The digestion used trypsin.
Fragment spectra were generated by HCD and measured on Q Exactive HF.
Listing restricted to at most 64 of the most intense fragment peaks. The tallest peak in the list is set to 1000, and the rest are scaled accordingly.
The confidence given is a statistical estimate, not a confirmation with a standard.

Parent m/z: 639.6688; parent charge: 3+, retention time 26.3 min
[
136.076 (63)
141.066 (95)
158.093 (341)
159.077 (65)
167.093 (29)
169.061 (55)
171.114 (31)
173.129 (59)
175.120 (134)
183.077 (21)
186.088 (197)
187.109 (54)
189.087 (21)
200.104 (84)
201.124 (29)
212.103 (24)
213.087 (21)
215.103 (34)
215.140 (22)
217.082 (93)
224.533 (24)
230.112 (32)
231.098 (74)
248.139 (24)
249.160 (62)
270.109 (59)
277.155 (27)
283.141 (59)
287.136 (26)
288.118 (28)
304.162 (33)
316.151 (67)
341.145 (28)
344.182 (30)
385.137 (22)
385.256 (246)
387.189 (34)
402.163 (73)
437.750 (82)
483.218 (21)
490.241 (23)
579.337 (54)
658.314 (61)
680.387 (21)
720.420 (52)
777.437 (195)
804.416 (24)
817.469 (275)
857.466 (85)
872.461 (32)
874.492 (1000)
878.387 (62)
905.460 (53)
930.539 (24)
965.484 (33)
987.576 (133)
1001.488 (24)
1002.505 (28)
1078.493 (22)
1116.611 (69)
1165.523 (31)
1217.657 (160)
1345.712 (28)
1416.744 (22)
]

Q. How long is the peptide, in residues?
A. 17 residues long.

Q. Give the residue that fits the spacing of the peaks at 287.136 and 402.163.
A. Difference 115.027, in line with aspartate (D) (residue mass 115.027).

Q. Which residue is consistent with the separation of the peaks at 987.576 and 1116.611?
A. Here the gap is 129.035, a match for glutamate (E) with its residue mass of 129.043.

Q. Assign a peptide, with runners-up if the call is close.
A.
1. NATDVAQTELPPTH(cam)PIR | 90%

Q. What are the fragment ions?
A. 158.093 is a2, 169.061 is b2-17, 171.114 is int. VA, 175.120 is y1, 186.088 is b2, 187.109 is int. DV-28, 189.087 is int. TD-28, 200.104 is int. AQ, 212.103 is int. QT-18, 213.087 is int. TE-18, 215.103 is int. DV, 217.082 is int. TD, 230.112 is int. QT, 231.098 is int. TE, 270.109 is b3-17, 287.136 is b3, 288.118 is int. ATD, 316.151 is int. TDV, 344.182 is int. TEL, 385.137 is b4-17, 385.256 is y3, 387.189 is int. ATDV, 402.163 is b4, 437.750 is y7^2+, 483.218 is b5-18, 490.241 is int. PPTH(cam), 579.337 is y4, 680.387 is y5, 777.437 is y6, 857.466 is y7-17, 874.492 is y7, 987.576 is y8, 1116.611 is y9, 1217.657 is y10, 1345.712 is y11

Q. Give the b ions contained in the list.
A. b2, b3 and b4.

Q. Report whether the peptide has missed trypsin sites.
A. None were missed.

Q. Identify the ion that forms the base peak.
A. m/z 874.492 is labelled y7, which refers to the last 7 residues (PPTHPIR), charge 1+.